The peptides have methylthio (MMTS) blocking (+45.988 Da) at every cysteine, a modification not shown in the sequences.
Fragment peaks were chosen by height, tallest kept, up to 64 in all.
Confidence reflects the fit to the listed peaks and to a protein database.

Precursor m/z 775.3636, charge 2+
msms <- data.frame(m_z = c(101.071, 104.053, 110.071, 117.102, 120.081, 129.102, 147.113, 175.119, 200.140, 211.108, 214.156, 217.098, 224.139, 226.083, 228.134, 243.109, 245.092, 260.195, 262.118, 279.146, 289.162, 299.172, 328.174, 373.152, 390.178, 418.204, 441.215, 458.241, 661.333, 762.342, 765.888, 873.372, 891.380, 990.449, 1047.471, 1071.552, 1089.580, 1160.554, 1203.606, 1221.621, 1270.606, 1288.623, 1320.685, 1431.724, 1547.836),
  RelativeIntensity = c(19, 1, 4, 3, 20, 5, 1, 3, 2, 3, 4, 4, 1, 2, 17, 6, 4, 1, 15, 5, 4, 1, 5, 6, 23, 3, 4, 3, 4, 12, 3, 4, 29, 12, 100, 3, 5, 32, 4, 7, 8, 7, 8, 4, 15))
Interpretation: FNQIGVENTEENR - near certain, 99%
PTMs: none
Precursor mass error: -2.7 ppm
Intensity explained: 72%
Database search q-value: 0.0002
Measured neutral mass: 1548.713 Da
Assignments: 101.071 = immonium Q, 120.081 = immonium F, 175.119 = y1, 243.109 = internal NQ, 245.092 = b2-NH3, 262.118 = b2, 289.162 = y2, 299.172 = internal QIG, 373.152 = b3-NH3, 390.178 = b3, 418.204 = y3, 762.342 = y6, 873.372 = y7-H2O, 891.380 = y7, 990.449 = y8, 1047.471 = y9, 1160.554 = y10, 1270.606 = y11-H2O, 1288.623 = y11

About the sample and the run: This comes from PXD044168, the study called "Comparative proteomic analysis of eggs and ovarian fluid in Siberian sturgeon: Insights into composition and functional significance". Species of origin: Acipenser baerii. The sample was digested using trypsin. Acquisition instrument: Orbitrap Exploris 480.